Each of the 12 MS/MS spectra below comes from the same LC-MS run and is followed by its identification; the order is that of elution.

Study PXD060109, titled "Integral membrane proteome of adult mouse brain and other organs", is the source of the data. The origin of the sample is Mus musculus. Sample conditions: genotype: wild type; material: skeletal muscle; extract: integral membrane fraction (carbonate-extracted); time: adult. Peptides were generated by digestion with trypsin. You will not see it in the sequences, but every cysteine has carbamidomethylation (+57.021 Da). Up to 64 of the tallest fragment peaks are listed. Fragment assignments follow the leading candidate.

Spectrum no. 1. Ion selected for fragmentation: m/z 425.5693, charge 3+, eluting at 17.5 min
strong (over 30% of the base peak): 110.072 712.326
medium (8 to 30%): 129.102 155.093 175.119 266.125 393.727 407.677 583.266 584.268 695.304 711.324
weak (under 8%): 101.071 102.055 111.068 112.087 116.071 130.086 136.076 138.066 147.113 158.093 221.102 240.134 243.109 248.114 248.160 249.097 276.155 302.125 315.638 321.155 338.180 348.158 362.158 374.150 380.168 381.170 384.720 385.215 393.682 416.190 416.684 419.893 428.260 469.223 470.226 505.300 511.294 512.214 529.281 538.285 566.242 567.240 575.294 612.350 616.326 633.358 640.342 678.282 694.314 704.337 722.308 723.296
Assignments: y1 +K 147.11, y2 +T 248.16, y4 +KE 505.30, y5 +Q 633.36, y9(2+) 538.29, y1-H2O 129.10, y1-NH3 130.09, y2-NH3(2+) 116.07, y5-NH3 616.33, y9-H2O(2+) 529.28, b4-NH3(2+) 221.10, p-NH3(3+) 419.89, Q immonium 101.07, E immonium 102.06
Candidates:
#1 AKEEALQKETK | good
Intensity explained: 12%
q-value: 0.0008

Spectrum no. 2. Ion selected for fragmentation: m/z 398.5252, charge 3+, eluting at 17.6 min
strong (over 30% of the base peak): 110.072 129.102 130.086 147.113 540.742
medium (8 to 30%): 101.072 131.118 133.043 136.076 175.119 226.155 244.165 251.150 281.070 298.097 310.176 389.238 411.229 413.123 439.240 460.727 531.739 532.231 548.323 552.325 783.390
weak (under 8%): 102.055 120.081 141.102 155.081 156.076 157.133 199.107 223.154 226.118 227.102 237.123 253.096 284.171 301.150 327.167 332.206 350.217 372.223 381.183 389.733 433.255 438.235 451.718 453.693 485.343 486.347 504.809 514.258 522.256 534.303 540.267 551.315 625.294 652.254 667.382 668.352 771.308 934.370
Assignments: y1 +K 147.11, y2 +Y 310.18, y4 +ET 540.27, y6 +DK 783.39, y7(2+) +H 460.73, y8(2+) +C 540.74, y1-H2O 129.10, y1-NH3 130.09, y4-H2O 522.26, y7-H2O(2+) 451.72, y8-H2O(2+) 531.74, y8-NH3(2+) 532.23, internal CH 298.10, internal CHD 413.12, E immonium 102.06, H immonium 110.07, C(cam) immonium 133.04, Y immonium 136.08
Candidates:
#1 LCHDKETYK | firm
Intensity explained: 58%
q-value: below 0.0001

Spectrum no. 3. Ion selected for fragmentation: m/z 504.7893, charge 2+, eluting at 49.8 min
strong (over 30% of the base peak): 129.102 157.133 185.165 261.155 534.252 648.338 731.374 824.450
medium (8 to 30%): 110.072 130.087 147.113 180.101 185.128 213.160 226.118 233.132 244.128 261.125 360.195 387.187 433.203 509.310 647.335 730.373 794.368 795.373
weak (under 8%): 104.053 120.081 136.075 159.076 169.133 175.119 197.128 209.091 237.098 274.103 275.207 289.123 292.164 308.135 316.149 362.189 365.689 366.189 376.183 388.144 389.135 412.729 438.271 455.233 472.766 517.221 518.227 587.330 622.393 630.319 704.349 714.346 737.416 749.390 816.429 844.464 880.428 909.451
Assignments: y1 +K 147.11, y2 +K 275.21, y3 +Y 438.27, y4 +A 509.31, y5 +I 622.39, y6 +D 737.42, y7 +S 824.45, y7(2+) 412.73, b2 +AL 185.13, b4 +SD 387.19, y1-H2O 129.10, y1-NH3 130.09, a2 157.13, internal LSD 316.15, Y immonium 136.08
Candidates:
#1 ALSDIAYKK | firm
Intensity explained: 29%
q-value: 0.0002

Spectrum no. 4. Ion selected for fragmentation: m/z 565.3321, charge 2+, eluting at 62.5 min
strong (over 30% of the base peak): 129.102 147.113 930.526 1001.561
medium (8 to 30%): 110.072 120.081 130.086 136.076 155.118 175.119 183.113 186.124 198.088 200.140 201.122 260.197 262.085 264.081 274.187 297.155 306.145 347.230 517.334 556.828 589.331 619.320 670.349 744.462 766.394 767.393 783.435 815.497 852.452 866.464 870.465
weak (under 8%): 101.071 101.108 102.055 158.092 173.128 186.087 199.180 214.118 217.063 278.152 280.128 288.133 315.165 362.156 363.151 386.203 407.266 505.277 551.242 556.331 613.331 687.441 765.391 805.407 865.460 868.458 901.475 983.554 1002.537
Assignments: y1 +K 147.11, y2 +I 260.20, y3 +S 347.23, y5 +GI 517.33, y7 +GL 687.44, y8 +G 744.46, y9 +A 815.50, y10 +D 930.53, y11 +A 1001.56, b2 +KA 200.14, b3 +D 315.17, b4 +A 386.20, b7 +GGL 613.33, b8 +G 670.35, b9 +I 783.44, b10 +S 870.47, b11 +I 983.55, y1-H2O 129.10, y1-NH3 130.09, b2-NH3 183.11, b3-H2O 297.16, b10-H2O 852.45, a1 101.11, p-H2O(2+) 556.33, internal IS-CO 173.13, internal AGG 186.09, internal IS 201.12
Candidates:
#1 KADAGGLGISIK | firm
Intensity explained: 56%
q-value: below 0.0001

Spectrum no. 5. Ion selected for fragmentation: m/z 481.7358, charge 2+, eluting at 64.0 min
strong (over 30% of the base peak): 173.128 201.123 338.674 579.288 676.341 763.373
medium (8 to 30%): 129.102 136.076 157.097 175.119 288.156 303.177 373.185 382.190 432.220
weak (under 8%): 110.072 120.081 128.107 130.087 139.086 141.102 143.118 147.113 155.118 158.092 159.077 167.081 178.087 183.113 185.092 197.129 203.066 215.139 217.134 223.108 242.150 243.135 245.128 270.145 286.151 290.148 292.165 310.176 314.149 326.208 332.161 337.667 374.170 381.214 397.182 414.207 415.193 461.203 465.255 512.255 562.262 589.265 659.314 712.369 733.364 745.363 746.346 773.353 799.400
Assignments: y1 +K 147.11, y2 +Y 310.18, y3 +A 381.21, y4 +M 512.26, y6 +SL 712.37, y7 +S 799.40, y1-H2O 129.10, y1-NH3 130.09, y2-H2O 292.17, a2 223.11, Y immonium 136.08
Candidates:
#1 YSSLMAYK | good
Intensity explained: 10%
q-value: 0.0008

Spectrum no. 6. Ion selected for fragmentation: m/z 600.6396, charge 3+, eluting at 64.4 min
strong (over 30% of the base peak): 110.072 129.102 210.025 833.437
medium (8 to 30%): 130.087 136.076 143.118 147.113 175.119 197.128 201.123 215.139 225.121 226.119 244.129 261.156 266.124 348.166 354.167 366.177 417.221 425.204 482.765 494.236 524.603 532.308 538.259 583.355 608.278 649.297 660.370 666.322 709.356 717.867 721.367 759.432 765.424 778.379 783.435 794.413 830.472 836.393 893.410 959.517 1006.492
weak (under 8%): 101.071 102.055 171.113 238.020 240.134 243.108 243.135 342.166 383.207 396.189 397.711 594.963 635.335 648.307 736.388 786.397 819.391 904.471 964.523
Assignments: y1 +K 147.11, y2 +N 261.16, y4 +NY 538.26, y5 +Q 666.32, y6 +K 794.41, y6(2+) 397.71, y8 +GL 964.52, y8(2+) 482.77, y12(2+) 717.87, y13(2+) +H 786.40, y13(3+) 524.60, b3 +DLH 366.18, b4 +Q 494.24, b5 +N 608.28, b6 +L 721.37, b7 +D 836.39, b8 +G 893.41, b9 +L 1006.49, y1-H2O 129.10, y1-NH3 130.09, y2-NH3 244.13, y5-NH3 649.30, y12-NH3(2+) 709.36, b3-H2O 348.17, a2 201.12, p-NH3(3+) 594.96, internal GL-CO 143.12, internal GL 171.11, internal QN 243.11, internal HQ 266.12, Q immonium 101.07, H immonium 110.07, Y immonium 136.08
Candidates:
#1 DLHQNLDGLKQNYNK | firm
Intensity explained: 63%
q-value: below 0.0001
Further peaks fit a co-eluting peptide: ELEAVQSAINK, 2+, precursor 601.33. Ions: b2 243.14, y5 532.31, y6 660.37, y7 759.43, y8 830.47, y9 959.52

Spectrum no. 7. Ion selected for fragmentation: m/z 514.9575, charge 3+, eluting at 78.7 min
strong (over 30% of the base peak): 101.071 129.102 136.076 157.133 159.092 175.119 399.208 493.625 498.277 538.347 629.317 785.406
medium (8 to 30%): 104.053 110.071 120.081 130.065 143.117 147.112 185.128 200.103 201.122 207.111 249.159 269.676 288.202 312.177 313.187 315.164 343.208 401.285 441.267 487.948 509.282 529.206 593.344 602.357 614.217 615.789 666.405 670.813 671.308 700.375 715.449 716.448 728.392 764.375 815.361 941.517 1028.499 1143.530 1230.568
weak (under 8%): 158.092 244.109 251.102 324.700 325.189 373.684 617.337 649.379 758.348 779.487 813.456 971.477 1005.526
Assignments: y1 +R 175.12, y2 +L 288.20, y3 +L 401.29, y4 +H 538.35, y4(2+) 269.68, y5 +Q 666.41, y6 +L 779.49, b5 617.34, b6 +M(+15.99) 764.38, b8 +LQ 1005.53, y1-NH3 158.09, y5-NH3 649.38, y5-NH3(2+) 325.19, y8-H2O(2+) 498.28, b6-CH4SO 700.38, b6-H2O(2+) 373.68, b7-CH4SO 813.46, b8-CH4SO 941.52, a2 249.16, p-CH4SO(3+) 493.63, p-NH3(3+) 509.28, Q immonium 101.07, M immonium 104.05, H immonium 110.07, Y immonium 136.08
Candidates:
#1 YIRPSM(+15.99)LQHLLR | firm
Intensity explained: 40%
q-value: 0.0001

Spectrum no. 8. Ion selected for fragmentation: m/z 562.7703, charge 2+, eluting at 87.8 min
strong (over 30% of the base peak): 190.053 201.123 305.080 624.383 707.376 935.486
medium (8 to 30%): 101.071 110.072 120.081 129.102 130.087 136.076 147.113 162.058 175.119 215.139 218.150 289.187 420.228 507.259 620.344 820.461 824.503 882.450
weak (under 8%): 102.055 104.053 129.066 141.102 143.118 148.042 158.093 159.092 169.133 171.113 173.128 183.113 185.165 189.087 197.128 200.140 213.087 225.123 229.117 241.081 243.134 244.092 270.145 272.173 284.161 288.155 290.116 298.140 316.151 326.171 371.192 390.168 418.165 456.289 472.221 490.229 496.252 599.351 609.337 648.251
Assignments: y1 +K 147.11, y2 +A 218.15, y3 +A 289.19, y4 +M 420.23, y5 +S 507.26, y6 +L 620.34, y7 +S 707.38, y8 +I 820.46, y9 +D 935.49, b1 +(+42.01)-M(+15.99) 190.05, b2 +D 305.08, b3 +I 418.17, y1-H2O 129.10, y1-NH3 130.09, y2-H2O 200.14, y2-NH3 201.12, y5-NH3 490.23, b2-CH4SO 241.08, a1 162.06, a3 390.17, internal DI 229.12, internal SLS-H2O 270.15, internal SLS 288.16, internal SMA 290.12, internal DIS-H2O 298.14, internal DIS 316.15, M immonium 104.05
Candidates:
#1 (+42.01)-M(+15.99)DISLSMAAK | firm
Intensity explained: 62%
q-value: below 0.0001

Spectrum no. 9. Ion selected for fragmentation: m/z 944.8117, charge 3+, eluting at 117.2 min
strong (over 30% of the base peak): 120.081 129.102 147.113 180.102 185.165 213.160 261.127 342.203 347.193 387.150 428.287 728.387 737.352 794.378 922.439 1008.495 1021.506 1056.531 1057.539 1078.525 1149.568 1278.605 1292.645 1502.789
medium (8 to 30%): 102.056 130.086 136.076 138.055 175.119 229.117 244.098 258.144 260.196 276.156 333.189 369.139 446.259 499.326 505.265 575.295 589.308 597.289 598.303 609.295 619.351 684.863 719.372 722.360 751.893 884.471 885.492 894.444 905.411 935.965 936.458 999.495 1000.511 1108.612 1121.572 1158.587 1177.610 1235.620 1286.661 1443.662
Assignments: y1 +R 175.12, y3 +GT 333.19, y5 +FE 609.30, y7 +GA 737.35, y8 +G 794.38, y9 +Q 922.44, y10 +V 1021.51, y11 +G 1078.53, y12 +A 1149.57, y12(2+) 575.30, y13 +E 1278.61, y24(2+) 1286.66, b2 +LM(+15.99) 261.13, b11(2+) 684.86, b12(2+) +S 728.39, y9-NH3 905.41, b12-H2O(2+) 719.37, internal QEE-H2O 369.14, internal QEE 387.15, E immonium 102.06, F immonium 120.08
Candidates:
#1 LM(+15.99)PLLRQEELESVEAGVQGGAFEGTR | firm
Intensity explained: 40%
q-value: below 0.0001
Further peaks fit a co-eluting peptide: IVEYLQSYDEITAM(+15.99)TGDGVNDAPALK, 3+, precursor 943.79. Ions: y1 147.11, b2 213.16, y2 260.20, b3 342.20, y4 428.29, y5 499.33, b4 505.27, y11 1056.53

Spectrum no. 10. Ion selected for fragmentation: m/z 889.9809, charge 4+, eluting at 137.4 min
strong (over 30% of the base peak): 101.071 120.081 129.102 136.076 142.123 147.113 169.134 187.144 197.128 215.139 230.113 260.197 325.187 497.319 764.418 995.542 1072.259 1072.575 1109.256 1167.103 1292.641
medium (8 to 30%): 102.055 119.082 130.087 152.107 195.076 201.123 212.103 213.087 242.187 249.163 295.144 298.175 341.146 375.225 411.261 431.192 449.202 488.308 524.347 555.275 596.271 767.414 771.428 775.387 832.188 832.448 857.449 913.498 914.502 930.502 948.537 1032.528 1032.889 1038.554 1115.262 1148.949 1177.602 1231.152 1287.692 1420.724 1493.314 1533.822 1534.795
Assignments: y1 +K 147.11, y2 +I 260.20, y3 +D 375.23, y4 +I 488.31, y6 +FE 764.42, y8 +AI 948.54, y10 +ND 1177.60, y11 +D 1292.64, y12 +K 1420.72, y13 +L 1533.82, y13(2+) 767.41, y20(2+) 1167.10, y21(2+) +K 1231.15, y22(2+) +I 1287.69, y26(3+) 995.54, y27(3+) +E 1038.55, y28(3+) +T 1072.26, b2 +LT 215.14, y1-H2O 129.10, y1-NH3 130.09, y2-H2O 242.19, b2-H2O 197.13, b3-H2O 325.19, b5-H2O 555.28, a2 187.14, internal VT 201.12, internal TQ-H2O 212.10, internal TQ 230.11, internal PVT 298.18, internal PVTL 411.26, internal PVTLI 524.35, Q immonium 101.07, E immonium 102.06, F immonium 120.08
Candidates:
#1 LTQTEPVTLIKDIENQTVLKDNDAIFEIDIK | firm
Intensity explained: 62%
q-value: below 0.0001

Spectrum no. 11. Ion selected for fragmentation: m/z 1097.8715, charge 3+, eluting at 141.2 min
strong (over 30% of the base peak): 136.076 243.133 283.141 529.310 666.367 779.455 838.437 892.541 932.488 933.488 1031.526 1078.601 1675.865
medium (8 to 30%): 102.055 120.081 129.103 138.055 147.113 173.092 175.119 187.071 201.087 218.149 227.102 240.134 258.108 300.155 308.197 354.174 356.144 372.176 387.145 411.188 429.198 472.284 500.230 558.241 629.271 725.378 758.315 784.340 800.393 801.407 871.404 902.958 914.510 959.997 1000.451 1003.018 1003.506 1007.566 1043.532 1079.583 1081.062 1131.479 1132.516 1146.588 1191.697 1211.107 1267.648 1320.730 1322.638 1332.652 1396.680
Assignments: y1 +R 175.12, y4 +PSL 472.28, y5 +G 529.31, y6 +H 666.37, y7 +L 779.46, y8 +I 892.54, y9 +D 1007.57, y10 +A 1078.60, y11 +L 1191.70, y12 +E 1320.73, y13(2+) +E 725.38, y15 +PE 1675.87, y15(2+) 838.44, y16(2+) +E 902.96, y18(2+) +SL 1003.02, y19(2+) +G 1031.53, y20(2+) +V 1081.06, y21(2+) +M 1146.59, y22(2+) +E 1211.11, y23(2+) +L 1267.65, y25(2+) +EE 1396.68, b2 +AE 201.09, b3 +G 258.11, b4 +E 387.15, b5 +L 500.23, b6 +E 629.27, b7 +E 758.32, b8 +L 871.40, b9 +E 1000.45, b10 +M 1131.48, a2 173.09, internal EG 187.07, internal EP 227.10, internal EL 243.13, internal GEL 300.16, internal EPE 356.14, internal ELE 372.18, internal EGEL 429.20, E immonium 102.06
Candidates:
#1 AEGELEELEMVGSLEPEEELADILHGPSLR | firm
Intensity explained: 69%
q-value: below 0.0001

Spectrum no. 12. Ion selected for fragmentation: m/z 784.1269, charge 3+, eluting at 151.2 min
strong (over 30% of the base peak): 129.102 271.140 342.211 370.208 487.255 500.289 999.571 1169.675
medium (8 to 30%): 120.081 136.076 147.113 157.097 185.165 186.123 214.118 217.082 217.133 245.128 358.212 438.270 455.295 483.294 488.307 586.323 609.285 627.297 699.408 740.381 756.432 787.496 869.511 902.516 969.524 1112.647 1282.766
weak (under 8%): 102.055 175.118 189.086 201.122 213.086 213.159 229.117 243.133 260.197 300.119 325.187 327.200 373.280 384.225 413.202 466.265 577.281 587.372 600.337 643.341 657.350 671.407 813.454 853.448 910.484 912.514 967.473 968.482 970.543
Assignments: y1 +K 147.11, y2 +L 260.20, y3 +I 373.28, y4 +D 488.31, y5 +V 587.37, y7 +SI 787.50, y8 +D 902.52, y9 +P 999.57, y9(2+) 500.29, y10 +L 1112.65, y11 +G 1169.68, y12 +I 1282.77, b2 +GV 157.10, b3 +N 271.14, b4 +V 370.21, b5 +I 483.29, b5-NH3 466.27, a2 129.10, a4 342.21, a5 455.30, internal VI-CO 185.17, internal VN-CO 186.12, internal SI 201.12, internal PD 213.09, internal VI 213.16, internal VN 214.12, internal PF-CO 217.13, internal EV 229.12, internal LE 243.13, internal PF 245.13, internal PDS 300.12, internal NVI 327.20, internal IPF 358.21, internal LPDS 413.20, internal PFLE 487.26, internal PFLEV 586.32, internal PDSIVD 627.30, internal PFLEVI 699.41, E immonium 102.06, F immonium 120.08
Candidates:
#1 GVNVIPFLEVIGLPDSIVDILK | firm
Intensity explained: 81%
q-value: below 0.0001